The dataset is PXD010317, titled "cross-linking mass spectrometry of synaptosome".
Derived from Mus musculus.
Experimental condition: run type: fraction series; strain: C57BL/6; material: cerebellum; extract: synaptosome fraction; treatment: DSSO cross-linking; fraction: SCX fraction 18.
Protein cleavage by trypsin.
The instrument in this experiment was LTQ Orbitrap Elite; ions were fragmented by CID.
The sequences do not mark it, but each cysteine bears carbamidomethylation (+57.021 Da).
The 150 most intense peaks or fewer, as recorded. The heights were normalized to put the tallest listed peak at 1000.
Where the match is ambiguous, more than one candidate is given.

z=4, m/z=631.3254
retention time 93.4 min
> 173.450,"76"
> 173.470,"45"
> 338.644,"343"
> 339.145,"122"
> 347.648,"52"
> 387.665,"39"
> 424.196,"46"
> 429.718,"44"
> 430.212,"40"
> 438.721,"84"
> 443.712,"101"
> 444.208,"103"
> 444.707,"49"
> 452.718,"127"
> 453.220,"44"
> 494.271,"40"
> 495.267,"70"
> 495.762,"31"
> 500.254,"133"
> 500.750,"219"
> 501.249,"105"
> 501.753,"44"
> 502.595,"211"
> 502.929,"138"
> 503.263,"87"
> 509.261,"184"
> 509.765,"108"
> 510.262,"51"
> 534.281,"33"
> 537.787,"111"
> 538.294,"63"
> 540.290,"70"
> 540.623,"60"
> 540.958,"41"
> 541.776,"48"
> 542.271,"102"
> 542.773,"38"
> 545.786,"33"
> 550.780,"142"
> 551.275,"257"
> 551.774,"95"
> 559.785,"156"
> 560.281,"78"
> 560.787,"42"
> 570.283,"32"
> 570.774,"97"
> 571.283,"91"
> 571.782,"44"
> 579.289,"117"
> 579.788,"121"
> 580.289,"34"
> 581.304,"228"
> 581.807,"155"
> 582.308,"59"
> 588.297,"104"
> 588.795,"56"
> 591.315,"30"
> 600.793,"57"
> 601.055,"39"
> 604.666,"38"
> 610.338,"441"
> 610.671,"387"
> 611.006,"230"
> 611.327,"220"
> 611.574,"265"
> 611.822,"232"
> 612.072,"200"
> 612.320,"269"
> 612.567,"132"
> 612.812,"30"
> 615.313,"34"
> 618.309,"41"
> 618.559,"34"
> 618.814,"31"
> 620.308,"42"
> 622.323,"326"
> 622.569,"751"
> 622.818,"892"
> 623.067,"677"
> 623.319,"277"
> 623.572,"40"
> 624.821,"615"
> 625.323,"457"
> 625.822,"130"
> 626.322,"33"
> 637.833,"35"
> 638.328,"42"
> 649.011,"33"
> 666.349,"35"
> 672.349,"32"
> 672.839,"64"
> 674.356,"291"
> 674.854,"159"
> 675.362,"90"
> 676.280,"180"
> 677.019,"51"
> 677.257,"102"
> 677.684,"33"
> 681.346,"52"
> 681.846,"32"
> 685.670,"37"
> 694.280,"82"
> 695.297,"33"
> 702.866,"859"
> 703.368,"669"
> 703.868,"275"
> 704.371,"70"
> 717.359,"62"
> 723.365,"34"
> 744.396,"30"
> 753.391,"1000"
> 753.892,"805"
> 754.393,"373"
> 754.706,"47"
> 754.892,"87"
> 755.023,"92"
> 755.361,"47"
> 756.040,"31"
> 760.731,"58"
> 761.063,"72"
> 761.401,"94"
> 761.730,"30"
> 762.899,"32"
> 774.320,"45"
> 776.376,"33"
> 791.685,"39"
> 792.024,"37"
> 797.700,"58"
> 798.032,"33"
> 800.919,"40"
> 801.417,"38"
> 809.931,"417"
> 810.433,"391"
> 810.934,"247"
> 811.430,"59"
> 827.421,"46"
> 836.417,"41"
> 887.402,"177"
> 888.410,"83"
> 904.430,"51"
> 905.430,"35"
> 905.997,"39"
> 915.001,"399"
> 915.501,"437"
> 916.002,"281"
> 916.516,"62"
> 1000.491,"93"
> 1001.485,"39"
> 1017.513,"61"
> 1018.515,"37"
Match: QNAQHDPLLTGVSSSTNPFRPQK (very likely)
Calculated monoisotopic mass: 2521.2673 Da | Precursor error: +2.0 ppm | From protein: Guanine nucleotide-binding protein G(I)/G(S)/G(O) subunit gamma-5 (Gng5, Q80SZ7) | Location: 41-63 | Protein's organism: Mus musculus | Observed mass: 2521.272 Da | Cleavage: one end was not made by the enzyme | Order taken from the database: Q1-N2, A3-D6, P7-L8, T16-K23
Assigned peaks: 338.644 b6-18^2+ | 339.145 b6-18^2+ 13C | 347.648 b6^2+ | 387.665 b7-17^2+ | 424.196 b4-18 | 443.712 b8-18^2+ | 444.208 b8-17^2+ | 444.707 b8-17^2+ 13C | 452.718 b8^2+ | 453.220 b8^2+ 13C | 494.271 y8^2+ | 500.254 b9-18^2+ | 500.750 b9-17^2+ | 501.249 b9-17^2+ 13C | 501.753 b9-17^2+ 13C2 | 502.595 y14^3+ | 502.929 y14^3+ 13C | 503.263 y14^3+ 13C2 | 509.261 b9^2+ | 509.765 b9^2+ 13C | 510.262 b9^2+ 13C2 | 537.787 y9^2+ | 538.294 y9^2+ 13C | 540.290 y15^3+ | 540.623 y15^3+ 13C | 540.958 y15^3+ 13C2 | 550.780 b10-18^2+ | 551.275 b10-17^2+ | 551.774 b10-17^2+ 13C | 559.785 b10^2+ | 560.281 b10^2+ 13C | 560.787 b10^2+ 13C2 | 579.289 b11-18^2+ | 579.788 b11-18^2+ 13C | 580.289 b11-18^2+ 13C2 | 581.304 y10^2+ | 581.807 y10^2+ 13C | 582.308 y10^2+ 13C2 | 588.297 b11^2+ | 588.795 b11^2+ 13C | 610.338 y17^3+ | 610.671 y17^3+ 13C | 611.006 y17^3+ 13C2 | 624.821 y11^2+ | 625.323 y11^2+ 13C | 625.822 y11^2+ 13C2 | 626.322 y11^2+ 13C3 | 637.833 b12^2+ | 672.839 b13-17^2+ | 674.356 y12^2+ | 674.854 y12^2+ 13C | 675.362 y12^2+ 13C2 | 676.280 b6-18 | 681.346 b13^2+ | 681.846 b13^2+ 13C | 702.866 y13^2+ | 703.368 y13^2+ 13C | 703.868 y13^2+ 13C2 | 704.371 y13^2+ 13C3 | 753.391 y14^2+ | 753.892 y14^2+ 13C | 754.393 y14^2+ 13C2 | 754.892 y14^2+ 13C3 | 760.731 y21^3+ | 761.063 y21^3+ 13C | 761.401 y21^3+ 13C2 | 761.730 y21^3+ 13C3 | 774.320 b7-17 | 800.919 y15-18^2+ | 801.417 y15-18^2+ 13C | 809.931 y15^2+ | 810.433 y15^2+ 13C | 810.934 y15^2+ 13C2 | 811.430 y15^2+ 13C3 | 887.402 b8-17 | 888.410 b8-17 13C | 904.430 b8 | 905.430 b8 13C | 905.997 y17-18^2+ | 915.001 y17^2+ | 915.501 y17^2+ 13C | 916.002 y17^2+ 13C2 | 1000.491 b9-17 | 1001.485 b9-17 13C | 1017.513 b9 | 1018.515 b9 13C